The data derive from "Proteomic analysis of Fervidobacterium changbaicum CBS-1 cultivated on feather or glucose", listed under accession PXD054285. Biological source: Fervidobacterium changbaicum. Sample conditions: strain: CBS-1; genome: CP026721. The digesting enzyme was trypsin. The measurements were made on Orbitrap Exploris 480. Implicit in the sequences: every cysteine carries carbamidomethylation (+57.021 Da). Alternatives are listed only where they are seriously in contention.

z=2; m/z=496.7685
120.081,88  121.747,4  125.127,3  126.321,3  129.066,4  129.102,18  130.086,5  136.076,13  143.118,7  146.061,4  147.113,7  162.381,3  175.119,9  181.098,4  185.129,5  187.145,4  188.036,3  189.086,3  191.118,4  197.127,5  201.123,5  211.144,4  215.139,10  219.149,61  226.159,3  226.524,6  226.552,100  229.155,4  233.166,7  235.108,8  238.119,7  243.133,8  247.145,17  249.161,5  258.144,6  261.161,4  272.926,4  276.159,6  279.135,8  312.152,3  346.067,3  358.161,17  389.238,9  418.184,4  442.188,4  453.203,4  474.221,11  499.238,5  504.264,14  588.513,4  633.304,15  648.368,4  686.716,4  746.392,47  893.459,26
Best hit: VFLEDLEK
Est. probability: 99%
Other possibilities: none in contention
Mods: none
Chemical formula: C46H73N9O15
Calculated mass: 991.5226 Da
Precursor error: -0.2 ppm
Bond coverage: 7 of 7
Annotation:
F immonium 120.081
a2+ 219.149
y6+ 746.392
y7+ 893.459
y1-H2O+ 129.102
int. LED 358.161
b2+ 247.145
y5+ 633.304
y4+ 504.264
int. LE-CO 215.139
y3+ 389.238
int. LE 243.133
y1+ 147.113
int. FL-CO 233.166
y2-H2O+ 258.144
y2+ 276.159
y1-NH3+ 130.086
int. FL 261.161